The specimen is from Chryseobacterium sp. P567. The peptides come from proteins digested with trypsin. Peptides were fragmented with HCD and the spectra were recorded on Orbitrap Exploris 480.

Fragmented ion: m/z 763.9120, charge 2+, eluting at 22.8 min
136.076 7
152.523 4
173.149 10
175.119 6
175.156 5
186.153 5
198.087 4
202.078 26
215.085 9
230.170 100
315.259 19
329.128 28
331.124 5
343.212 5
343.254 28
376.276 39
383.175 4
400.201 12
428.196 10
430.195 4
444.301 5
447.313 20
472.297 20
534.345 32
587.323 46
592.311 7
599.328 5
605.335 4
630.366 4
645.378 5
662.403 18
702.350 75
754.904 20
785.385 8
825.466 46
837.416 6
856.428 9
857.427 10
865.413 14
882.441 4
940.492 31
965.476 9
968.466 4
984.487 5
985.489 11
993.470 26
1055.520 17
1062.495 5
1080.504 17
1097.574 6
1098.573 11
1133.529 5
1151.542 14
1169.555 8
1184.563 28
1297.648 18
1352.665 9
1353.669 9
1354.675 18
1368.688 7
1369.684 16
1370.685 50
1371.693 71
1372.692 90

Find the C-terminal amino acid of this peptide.
Lysine, symbol K.

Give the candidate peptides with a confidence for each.
[TMT6plex]-LEDDYQSAK[TMT6plex]
Probability: 0.99
Next best: n/a

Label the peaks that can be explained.
230.17: whole tag | 702.35: b4 | 825.47: y5 | 587.32: b3 | 376.28: y1 | 534.35: y3 | 940.49: y6 | 343.25: b1 | 1184.56: y8 | 993.47: b6 | 472.30: b2 | 447.31: y2 | 754.90: parent-H2O++ | 315.26: a1 | 662.40: y4 | 1055.52: y7 | 1080.50: b7 | 865.41: b5 | 1151.54: b8 | 965.48: a6 | 136.08: immonium Y | 837.42: a5 | 1133.53: b8-H2O | 444.30: a2 | 1062.50: b7-H2O | 645.38: y4-NH3

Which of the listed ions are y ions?
y1, y2, y3, y4, y5, y6, y7 and y8.